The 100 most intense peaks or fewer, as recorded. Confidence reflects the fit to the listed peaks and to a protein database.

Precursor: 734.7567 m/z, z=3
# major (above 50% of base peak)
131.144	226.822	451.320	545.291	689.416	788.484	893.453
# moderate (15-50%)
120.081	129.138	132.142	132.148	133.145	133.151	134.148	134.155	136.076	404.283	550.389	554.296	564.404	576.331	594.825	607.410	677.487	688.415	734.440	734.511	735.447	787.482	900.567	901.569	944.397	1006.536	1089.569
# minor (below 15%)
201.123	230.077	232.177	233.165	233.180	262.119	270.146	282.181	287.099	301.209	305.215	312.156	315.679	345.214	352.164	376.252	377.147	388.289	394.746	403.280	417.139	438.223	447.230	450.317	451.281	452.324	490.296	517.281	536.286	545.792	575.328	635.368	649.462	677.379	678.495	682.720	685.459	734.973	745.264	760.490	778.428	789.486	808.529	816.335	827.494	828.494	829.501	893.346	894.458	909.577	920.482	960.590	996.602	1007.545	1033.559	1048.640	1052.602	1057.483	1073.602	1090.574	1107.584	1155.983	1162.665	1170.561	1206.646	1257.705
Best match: (+304.21)-VTGDTDITVSTMLLK(+304.21) (0.99)
Chemical formula: C84[13C]14H170N18[15N]4O31S
Theoretical neutral mass: 2201.2474 Da
Matched intensity: 41%
Cleavages seen: 12 of 14
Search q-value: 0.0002
Neutral mass: 2201.248 Da
Order taken from the database: T2-D4
Fragment assignments: y1+ at 451.320, y2+ at 564.404, y3+ at 677.487, y4+ at 808.529, y5+ at 909.577, y6+ at 996.602, b1+ at 404.283, b4+ at 677.379, b5+ at 778.428, b6+ at 893.453, b7+ at 1006.536, b8+ at 1107.584, b9+ at 1206.646, y6-NH3++ at 490.296, b8-H2O+ at 1089.569, tag ion at 305.215, reporter at 129.138, reporter at 131.144, reporter at 132.142, reporter at 132.148, reporter at 133.145, reporter at 133.151, reporter at 134.148, reporter at 134.155, y1+ M+1 at 452.324, y3+ M+1 at 678.495, b6+ M+1 at 894.458, b7+ M+1 at 1007.545, b8-H2O+ M+1 at 1090.574

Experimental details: Protease: trypsin. These spectra were measured on Orbitrap Fusion Lumos.